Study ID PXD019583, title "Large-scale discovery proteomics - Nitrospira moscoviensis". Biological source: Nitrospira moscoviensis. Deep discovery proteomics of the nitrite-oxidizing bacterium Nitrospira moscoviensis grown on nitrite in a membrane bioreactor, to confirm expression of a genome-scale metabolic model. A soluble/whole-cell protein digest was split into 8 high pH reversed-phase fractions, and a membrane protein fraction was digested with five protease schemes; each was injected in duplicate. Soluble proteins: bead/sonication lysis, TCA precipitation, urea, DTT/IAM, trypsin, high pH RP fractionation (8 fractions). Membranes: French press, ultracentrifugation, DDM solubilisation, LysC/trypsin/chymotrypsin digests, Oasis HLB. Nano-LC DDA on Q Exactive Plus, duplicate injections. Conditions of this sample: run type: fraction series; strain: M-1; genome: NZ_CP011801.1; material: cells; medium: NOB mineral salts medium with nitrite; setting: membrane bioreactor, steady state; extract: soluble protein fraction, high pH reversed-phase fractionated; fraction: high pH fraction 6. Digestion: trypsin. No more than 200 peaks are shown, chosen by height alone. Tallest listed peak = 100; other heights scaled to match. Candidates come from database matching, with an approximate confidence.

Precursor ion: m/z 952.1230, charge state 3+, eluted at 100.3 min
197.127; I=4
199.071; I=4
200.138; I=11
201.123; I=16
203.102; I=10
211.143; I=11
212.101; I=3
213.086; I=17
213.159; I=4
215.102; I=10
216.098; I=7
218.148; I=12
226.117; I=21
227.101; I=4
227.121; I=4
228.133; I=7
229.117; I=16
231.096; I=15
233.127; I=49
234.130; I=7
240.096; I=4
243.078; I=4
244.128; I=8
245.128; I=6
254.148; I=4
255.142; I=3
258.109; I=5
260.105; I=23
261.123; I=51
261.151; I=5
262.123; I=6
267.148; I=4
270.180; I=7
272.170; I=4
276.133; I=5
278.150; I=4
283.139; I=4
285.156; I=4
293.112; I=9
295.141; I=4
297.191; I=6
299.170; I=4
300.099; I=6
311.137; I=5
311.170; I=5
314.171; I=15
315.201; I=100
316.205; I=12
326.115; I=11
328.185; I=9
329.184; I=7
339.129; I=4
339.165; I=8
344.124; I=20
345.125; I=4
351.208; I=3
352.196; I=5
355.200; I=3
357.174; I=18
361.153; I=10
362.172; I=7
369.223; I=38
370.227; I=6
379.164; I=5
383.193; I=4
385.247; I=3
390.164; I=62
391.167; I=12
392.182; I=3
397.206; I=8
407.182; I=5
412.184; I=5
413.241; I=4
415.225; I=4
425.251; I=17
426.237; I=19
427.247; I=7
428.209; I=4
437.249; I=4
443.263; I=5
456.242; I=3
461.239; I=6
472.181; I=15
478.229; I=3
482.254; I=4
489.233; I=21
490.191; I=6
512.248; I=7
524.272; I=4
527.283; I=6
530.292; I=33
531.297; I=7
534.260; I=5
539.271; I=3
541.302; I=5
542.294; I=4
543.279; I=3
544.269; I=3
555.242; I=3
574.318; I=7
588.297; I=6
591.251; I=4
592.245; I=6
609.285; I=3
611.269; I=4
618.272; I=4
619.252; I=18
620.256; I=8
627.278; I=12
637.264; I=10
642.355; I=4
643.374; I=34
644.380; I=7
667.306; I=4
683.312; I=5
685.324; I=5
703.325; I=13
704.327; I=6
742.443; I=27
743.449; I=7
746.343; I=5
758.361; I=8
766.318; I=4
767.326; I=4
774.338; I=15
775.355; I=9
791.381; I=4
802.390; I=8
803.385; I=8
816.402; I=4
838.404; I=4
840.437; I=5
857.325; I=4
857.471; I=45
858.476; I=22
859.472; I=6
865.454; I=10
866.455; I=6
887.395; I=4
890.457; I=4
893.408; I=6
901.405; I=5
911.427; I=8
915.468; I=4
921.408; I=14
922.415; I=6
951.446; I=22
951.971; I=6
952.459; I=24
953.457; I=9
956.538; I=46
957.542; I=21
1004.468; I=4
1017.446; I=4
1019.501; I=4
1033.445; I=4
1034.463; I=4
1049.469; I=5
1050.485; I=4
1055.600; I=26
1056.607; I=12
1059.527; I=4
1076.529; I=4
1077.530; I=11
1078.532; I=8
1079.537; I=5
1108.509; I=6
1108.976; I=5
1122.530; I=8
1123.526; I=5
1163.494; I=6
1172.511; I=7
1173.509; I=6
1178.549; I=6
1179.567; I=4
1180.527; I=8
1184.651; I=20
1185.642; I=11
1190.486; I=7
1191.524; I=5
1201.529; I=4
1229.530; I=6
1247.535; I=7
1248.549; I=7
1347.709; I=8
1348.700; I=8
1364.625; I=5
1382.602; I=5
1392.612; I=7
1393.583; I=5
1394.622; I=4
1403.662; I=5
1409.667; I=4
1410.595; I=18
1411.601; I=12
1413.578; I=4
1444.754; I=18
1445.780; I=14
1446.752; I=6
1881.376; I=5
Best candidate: ETMQFFDKYGYPYEVVDVLSQPAK
Match confidence: 99%
Mods: none; Chemical formula: C133H192N28O40S; Monoisotopic mass: 2853.3571 Da; Error: -3.5 ppm; Protein's organism: Nitrospira moscoviensis; Stretches of unproven order: E1-T2, M3-Q4, F6-G10, A23-K24
Peaks accounted for: 315.201 y3, 390.164 internal PYE, 261.123 internal YP, 233.127 internal YP-CO, 956.538 y9, 857.471 y8, 643.374 y6, 530.292 y5, 742.443 y7, 1055.600 y10, 260.105 internal MQ, 858.476 y8 13C, 226.117 internal QP, 489.233 internal PYEV, 957.542 y9 13C, 344.124 b3-H2O, 1184.651 y11, 426.237 y4-NH3, 1410.595 b11, 619.252 b5-H2O, 1444.754 y13, 425.251 y4-H2O, 213.086 b2-H2O, 201.123 y2-NH3, 229.117 internal EV, 314.171 internal VVD, 231.096 b2, 472.181 b4-H2O, 703.325 internal PYEVVD, 391.167 internal PYE 13C, 1411.601 b11 13C, 316.205 y3 13C, 1056.607 y10 13C, 218.148 y2, 200.138 y2-H2O, 637.264 b5, 203.102 a2, 215.102 internal VD, 361.153 internal TMQ, 293.112 internal YE, 328.185 internal EVV, 244.128 internal DK, 1347.709 y12, 620.256 b5-H2O 13C, 644.380 y6 13C, 216.098 internal SQ, 743.449 y7 13C, 1247.535 b10, 1248.549 b10 13C, 1172.511 b9-H2O, 234.130 internal YP-CO 13C, 531.297 y5 13C, 512.248 internal KYGY, 297.191 y3-H2O, 1173.509 b9-H2O 13C, 859.472 y8 13C2, 704.327 internal PYEVVD 13C, 588.297 internal PYEVV, 1229.530 b10-H2O, 490.191 b4, 1393.583 b11-NH3, 1382.602 a11, 443.263 y4, 276.133 internal QF, 840.437 y8-NH3, 267.148 internal FF-CO, 213.159 internal VL, 766.318 b6-H2O, 295.141 internal FF, 227.121 internal QP 13C, 345.125 b3-H2O 13C, 767.326 b6-H2O 13C, 413.241 internal VVDV, 392.182 internal YEV